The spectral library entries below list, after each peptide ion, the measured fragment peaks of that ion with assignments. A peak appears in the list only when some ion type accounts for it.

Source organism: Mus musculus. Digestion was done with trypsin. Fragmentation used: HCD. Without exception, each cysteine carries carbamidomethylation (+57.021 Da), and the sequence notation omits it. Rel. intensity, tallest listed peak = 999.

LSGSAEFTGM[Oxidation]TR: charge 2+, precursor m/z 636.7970
120.081 : 163 [immonium F]
173.129 : 431 [a_2]
175.119 : 152 [y_1]
201.124 : 350 [b_2]
240.134 : 189 [b_3-H2O]
416.225 : 226 [y_4-CH4SO]
480.224 : 210 [y_4]
517.274 : 135 [y_5-CH4SO]
581.272 : 770 [y_5]
664.343 : 846 [y_6-CH4SO]
728.344 : 999 [y_6]
793.383 : 618 [b_8]
857.381 : 743 [y_7]
864.420 : 572 [y_8-CH4SO]
928.422 : 247 [y_8]
951.450 : 177 [y_9-CH4SO]
1008.477 : 645 [y_10-CH4SO]
1015.458 : 140 [y_9]
1072.473 : 441 [y_10]
1095.504 : 453 [y_11-CH4SO]
1159.505 : 244 [y_11]
Probability: 0.99

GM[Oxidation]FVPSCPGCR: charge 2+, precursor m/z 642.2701
120.081 : 61 [immonium F]
175.119 : 15 [y_1]
205.064 : 432 [b_2]
288.134 : 41 [b_3-CH4SO]
324.138 : 26 [a_3]
334.123 : 12 [b_3-H2O]
352.133 : 281 [b_3]
417.173 : 33 [y_7 2+]
472.197 : 34 [y_4-NH3]
489.224 : 66 [y_4]
649.255 : 13 [y_5]
736.286 : 40 [y_6]
815.329 : 13 [y_7-H2O]
816.316 : 31 [y_7-NH3]
833.340 : 999 [y_7]
932.410 : 69 [y_8]
1079.475 : 72 [y_9]
Probability: 0.99

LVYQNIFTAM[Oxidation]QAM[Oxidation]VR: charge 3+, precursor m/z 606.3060
120.081 : 999 [immonium F]
136.076 : 555 [immonium Y]
175.119 : 376 [y_1]
185.165 : 925 [a_2]
213.160 : 448 [b_2]
406.171 : 320 [internal YQN]
421.224 : 105 [y_3]
428.263 : 127 [y_4-CH4SO]
492.258 : 443 [y_4]
504.286 : 100 [b_4]
556.321 : 334 [y_5-CH4SO]
618.326 : 136 [b_5]
620.319 : 390 [y_5]
703.352 : 256 [y_6-CH4SO]
767.351 : 296 [y_6]
774.392 : 262 [y_7-CH4SO]
875.439 : 278 [y_8-CH4SO]
1022.508 : 128 [y_9-CH4SO]
Probability: 0.95